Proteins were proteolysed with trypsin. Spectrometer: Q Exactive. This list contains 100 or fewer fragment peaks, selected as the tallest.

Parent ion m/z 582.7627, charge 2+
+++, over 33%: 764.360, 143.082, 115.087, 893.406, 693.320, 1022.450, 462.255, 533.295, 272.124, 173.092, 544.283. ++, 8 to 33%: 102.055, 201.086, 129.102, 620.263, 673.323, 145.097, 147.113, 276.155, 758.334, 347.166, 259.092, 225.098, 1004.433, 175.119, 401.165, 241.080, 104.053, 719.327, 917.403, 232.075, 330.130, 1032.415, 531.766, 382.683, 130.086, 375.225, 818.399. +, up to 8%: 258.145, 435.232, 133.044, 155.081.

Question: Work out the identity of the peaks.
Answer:
* 147.113 = y1 +K
* 276.155 = y2 +E
* 375.225 = y3 +V
* 462.255 = y4 +S
* 533.295 = y5 +A
* 693.320 = y6 +C[Carbamidomethyl]
* 347.166 = y6++
* 764.360 = y7 +A
* 382.683 = y7++
* 893.406 = y8 +E
* 1022.450 = y9 +E
* 143.082 = b2 +AA
* 272.124 = b3 +E
* 401.165 = b4 +E
* 129.102 = y1-H2O
* 130.086 = y1-NH3
* 258.145 = y2-H2O
* 1004.433 = y9-H2O
* 115.087 = a2
* 173.092 = AE-CO internal
* 201.086 = AE internal
* 232.075 = AC[Carbamidomethyl] internal
* 241.080 = EE-H2O internal
* 259.092 = EE internal
* 330.130 = AEE internal
* 102.055 = imm E
* 133.044 = imm C(cam)

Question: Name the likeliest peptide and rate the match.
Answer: AAEEAC[Carbamidomethyl]ASVEK (99%)

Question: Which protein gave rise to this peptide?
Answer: Glycerate kinase (BN1205_103860, V4ZCI9), residues 305 to 315.

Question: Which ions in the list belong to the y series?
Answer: y1, y2, y3, y4, y5, y6, y7, y8 and y9.

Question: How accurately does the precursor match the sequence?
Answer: We calculate m/z 582.7637, so the error is -1.7 ppm.